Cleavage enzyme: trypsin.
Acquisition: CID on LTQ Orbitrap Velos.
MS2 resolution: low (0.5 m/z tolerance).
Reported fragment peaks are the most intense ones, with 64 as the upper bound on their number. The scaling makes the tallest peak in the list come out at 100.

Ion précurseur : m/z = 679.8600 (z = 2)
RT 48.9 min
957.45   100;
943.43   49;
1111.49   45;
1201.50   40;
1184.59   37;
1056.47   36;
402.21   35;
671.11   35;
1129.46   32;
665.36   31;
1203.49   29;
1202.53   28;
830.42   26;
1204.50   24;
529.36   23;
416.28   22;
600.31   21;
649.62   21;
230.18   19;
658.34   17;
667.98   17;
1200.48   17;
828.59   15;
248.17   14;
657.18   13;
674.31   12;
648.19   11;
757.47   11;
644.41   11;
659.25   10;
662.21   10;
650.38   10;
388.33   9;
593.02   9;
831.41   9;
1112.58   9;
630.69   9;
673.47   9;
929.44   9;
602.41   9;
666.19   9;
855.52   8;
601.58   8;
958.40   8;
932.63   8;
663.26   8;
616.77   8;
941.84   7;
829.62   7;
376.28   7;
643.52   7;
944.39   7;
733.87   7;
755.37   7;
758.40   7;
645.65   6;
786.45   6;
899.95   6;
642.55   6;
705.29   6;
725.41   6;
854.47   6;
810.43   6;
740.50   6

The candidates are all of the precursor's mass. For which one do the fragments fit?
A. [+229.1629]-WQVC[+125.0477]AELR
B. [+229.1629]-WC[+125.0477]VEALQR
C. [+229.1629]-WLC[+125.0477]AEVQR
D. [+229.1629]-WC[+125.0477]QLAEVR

C fits best. How many b and y ions match? 4 for A, 6 for B, 11 for C and 4 for D.

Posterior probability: 99%
Annotated peaks:
  388.33 a(1)
  402.21 y(3)
  416.28 b(1)
  529.36 b(2)
  602.41 y(5)
  671.11 precursor-H2O++
  757.47 b(3)
  758.40 b(3) isotope
  810.43 b(4)-H2O
  830.42 y(6)
  831.41 y(6) isotope
  929.44 a(5)
  943.43 y(7)
  944.39 y(7) isotope
  957.45 b(5)
  958.40 b(5) isotope
  1056.47 b(6)
  1184.59 b(7)